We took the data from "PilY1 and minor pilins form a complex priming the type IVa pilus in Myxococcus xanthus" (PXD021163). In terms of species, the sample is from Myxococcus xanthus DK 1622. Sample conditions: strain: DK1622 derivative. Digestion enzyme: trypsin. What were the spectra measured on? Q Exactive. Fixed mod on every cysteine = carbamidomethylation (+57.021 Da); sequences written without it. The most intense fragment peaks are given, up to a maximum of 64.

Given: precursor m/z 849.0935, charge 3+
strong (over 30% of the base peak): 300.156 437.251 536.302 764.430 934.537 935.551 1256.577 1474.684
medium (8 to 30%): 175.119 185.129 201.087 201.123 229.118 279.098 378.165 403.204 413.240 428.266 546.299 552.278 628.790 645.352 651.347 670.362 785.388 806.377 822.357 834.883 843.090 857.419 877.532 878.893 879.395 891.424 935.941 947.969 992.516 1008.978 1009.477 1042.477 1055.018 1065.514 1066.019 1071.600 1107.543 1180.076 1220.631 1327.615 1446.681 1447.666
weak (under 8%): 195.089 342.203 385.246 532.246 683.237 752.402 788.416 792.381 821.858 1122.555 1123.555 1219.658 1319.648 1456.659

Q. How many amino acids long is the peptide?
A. 22 amino acid residues.

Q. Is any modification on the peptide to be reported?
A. No modification to report.

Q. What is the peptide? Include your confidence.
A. EAVQDDRVEVDAFHGLLVDYVR
Estimated confidence: confident

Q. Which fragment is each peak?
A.
| m/z | ion |
|---|---|
| 175.119 | y1 |
| 195.089 | int HG |
| 201.087 | b2 |
| 201.123 | int VE-CO |
| 229.118 | int VE |
| 279.098 | int DY |
| 300.156 | b3 |
| 378.165 | int VDY |
| 437.251 | y3 |
| 536.302 | y9++ |
| 552.278 | y4 |
| 628.790 | b11++ |
| 645.352 | y11++ |
| 651.347 | y5 |
| 752.402 | y13++ |
| 764.430 | y6 |
| 806.377 | b14++ |
| 834.883 | b15++ |
| 843.090 | prec-H2O+++ |
| 891.424 | b16++ |
| 934.537 | y8 |
| 947.969 | b17++ |
| 1042.477 | b9 |
| 1055.018 | b19++ |
| 1071.600 | y9 |
| 1123.555 | y19++ |
| 1256.577 | b11 |
| 1327.615 | b12 |
| 1446.681 | a13 |
| 1456.659 | b13-H2O |
| 1474.684 | b13 |

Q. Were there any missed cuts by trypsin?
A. 1; cleavage was missed after R7.